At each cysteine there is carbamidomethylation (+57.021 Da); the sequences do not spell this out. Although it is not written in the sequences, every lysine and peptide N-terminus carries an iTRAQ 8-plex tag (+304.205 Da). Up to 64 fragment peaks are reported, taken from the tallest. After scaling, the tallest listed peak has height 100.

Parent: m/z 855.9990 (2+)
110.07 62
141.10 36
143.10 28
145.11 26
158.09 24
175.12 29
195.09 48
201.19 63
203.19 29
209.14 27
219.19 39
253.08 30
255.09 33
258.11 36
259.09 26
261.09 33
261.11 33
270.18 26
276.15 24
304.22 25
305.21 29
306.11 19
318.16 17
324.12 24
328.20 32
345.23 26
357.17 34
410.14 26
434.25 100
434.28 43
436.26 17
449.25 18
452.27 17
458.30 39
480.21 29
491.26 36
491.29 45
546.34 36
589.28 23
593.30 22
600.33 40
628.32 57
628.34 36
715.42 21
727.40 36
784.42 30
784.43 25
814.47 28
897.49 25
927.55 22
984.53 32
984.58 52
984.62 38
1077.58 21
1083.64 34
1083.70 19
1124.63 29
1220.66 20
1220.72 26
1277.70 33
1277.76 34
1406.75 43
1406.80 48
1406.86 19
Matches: {"EGHVGLVQELLGR": "99%"}
Modified residues: only the fixed ones; Elemental formula: C68[13C]7H127N22[15N]O22; Calculated mass: 1709.9731 Da; Intensity explained: 38%; Bonds covered: 11 of 12; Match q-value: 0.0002; Observed mass: 1709.983 Da
Assigned peaks:
110.07: imm(H)
158.09: y1-NH3
175.12: y1
305.21: tag ion
328.20: y3-NH3
345.23: y3
357.17: internal VQE
434.25: b1
449.25: b6++
458.30: y4
600.33: a3
628.34: b3
715.42: y6
727.40: b4
784.43: b5
814.47: y7
897.49: b6
927.55: y8
984.58: y9
1083.64: y10
1124.63: b8
1220.72: y11
1277.70: y12

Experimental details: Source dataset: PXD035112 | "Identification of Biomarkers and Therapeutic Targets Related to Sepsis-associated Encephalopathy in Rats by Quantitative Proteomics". The sample was taken from Rattus norvegicus. Whole brains (3 pooled per tube) lysed in SDS buffer, reduced, alkylated, trypsin digested, iTRAQ 8-plex labelled, high-pH reversed-phase fractionated into 12 fractions, nano-LC C18 with data-dependent acquisition on a TripleTOF 5600. Sample conditions: strain: Sprague-Dawley; material: whole brain tissue; time: 24 h after surgery; mixed groups: cecal ligation and puncture sepsis and sham surgery. Protease used: trypsin. Note that the instrument was TripleTOF 5600.